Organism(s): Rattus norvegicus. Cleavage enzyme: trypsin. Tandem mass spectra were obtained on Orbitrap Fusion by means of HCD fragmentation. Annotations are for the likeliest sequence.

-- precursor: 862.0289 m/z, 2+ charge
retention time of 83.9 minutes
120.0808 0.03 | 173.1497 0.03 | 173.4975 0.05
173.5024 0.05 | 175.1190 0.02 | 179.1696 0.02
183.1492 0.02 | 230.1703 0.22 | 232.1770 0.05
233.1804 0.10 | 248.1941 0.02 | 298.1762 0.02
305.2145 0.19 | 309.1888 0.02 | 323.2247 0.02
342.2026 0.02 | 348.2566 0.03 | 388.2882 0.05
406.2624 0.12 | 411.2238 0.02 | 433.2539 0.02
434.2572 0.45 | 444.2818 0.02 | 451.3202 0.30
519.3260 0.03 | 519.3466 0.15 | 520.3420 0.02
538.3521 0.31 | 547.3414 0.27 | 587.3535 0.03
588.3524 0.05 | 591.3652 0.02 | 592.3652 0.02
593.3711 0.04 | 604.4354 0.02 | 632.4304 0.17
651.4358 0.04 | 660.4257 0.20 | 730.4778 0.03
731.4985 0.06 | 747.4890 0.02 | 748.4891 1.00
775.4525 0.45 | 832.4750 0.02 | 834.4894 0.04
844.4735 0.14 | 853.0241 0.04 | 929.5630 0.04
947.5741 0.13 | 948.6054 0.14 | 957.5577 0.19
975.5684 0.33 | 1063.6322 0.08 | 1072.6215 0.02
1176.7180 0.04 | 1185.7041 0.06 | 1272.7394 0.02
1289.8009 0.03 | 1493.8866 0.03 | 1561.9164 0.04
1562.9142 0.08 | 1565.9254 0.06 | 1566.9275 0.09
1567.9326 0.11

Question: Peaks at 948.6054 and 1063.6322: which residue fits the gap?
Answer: Taking the difference yields 115.0268, in agreement with aspartate (D), residue mass 115.0269.

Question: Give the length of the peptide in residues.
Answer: 10 amino acid residues.

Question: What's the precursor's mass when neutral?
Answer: M = (m/z − 1.00728) × 2 = 1722.043 Da.

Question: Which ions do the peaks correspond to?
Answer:
m/z 298.1762: internal-SLP
m/z 305.2145: intact tag
m/z 342.2026: internal-LLD
m/z 406.2624: a1
m/z 434.2572: b1
m/z 451.3202: y1
m/z 519.3466: a2
m/z 520.3420: y2-H2O
m/z 538.3521: y2
m/z 547.3414: b2
m/z 632.4304: a3
m/z 651.4358: y3
m/z 660.4257: b3
m/z 730.4778: y4-H2O
m/z 748.4891: y4
m/z 775.4525: b4
m/z 844.4735: b5-H2O
m/z 853.0241: parent-H2O++
m/z 947.5741: a6
m/z 948.6054: y6
m/z 957.5577: b6-H2O
m/z 975.5684: b6
m/z 1063.6322: y7
m/z 1072.6215: b7
m/z 1176.7180: y8
m/z 1185.7041: b8
m/z 1272.7394: b9
m/z 1289.8009: y9

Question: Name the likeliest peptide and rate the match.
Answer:
#1 (+304.21)-ELLDSLPLSK(+304.21): 99%

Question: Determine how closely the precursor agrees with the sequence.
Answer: Error +0.5 ppm vs. calculated m/z 862.0285.